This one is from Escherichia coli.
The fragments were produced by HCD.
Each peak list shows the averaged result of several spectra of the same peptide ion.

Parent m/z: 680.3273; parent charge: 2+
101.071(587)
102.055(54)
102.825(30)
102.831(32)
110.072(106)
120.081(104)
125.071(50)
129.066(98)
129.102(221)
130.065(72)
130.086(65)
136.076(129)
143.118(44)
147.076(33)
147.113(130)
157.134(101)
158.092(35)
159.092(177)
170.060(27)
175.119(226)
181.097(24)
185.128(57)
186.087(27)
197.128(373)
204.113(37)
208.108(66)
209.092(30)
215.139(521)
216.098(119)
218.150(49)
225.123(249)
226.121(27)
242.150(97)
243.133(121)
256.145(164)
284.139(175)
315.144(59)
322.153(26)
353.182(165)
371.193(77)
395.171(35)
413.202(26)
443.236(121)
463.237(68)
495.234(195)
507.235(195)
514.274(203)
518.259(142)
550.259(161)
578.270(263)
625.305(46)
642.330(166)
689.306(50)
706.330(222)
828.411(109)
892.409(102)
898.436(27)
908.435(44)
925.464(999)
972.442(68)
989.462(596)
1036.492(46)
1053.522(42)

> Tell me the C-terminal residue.
R = arginine.

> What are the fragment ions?
* 175.119 = y1
* 322.153 = y2
* 507.235 = y4
* 578.270 = y5
* 706.330 = y6
* 892.409 = y7
* 989.462 = y8
* 495.234 = y8++
* 243.133 = b2
* 371.193 = b3
* 158.092 = y1-NH3
* 443.236 = y4-CH4SO
* 514.274 = y5-CH4SO
* 642.330 = y6-CH4SO
* 689.306 = y6-NH3
* 828.411 = y7-CH4SO
* 925.464 = y8-CH4SO
* 972.442 = y8-NH3
* 463.237 = y8-CH4SO++
* 1053.522 = y9-CH4SO
* 225.123 = b2-H2O
* 353.182 = b3-H2O
* 102.055 = a1
* 215.139 = a2
* 101.071 = Q immonium
* 159.092 = W immonium

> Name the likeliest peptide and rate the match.
EIQPWQAGQM(ox)R
Estimated confidence: almost certain
Lower-ranked matches: n/a

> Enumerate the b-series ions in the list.
b2 and b3.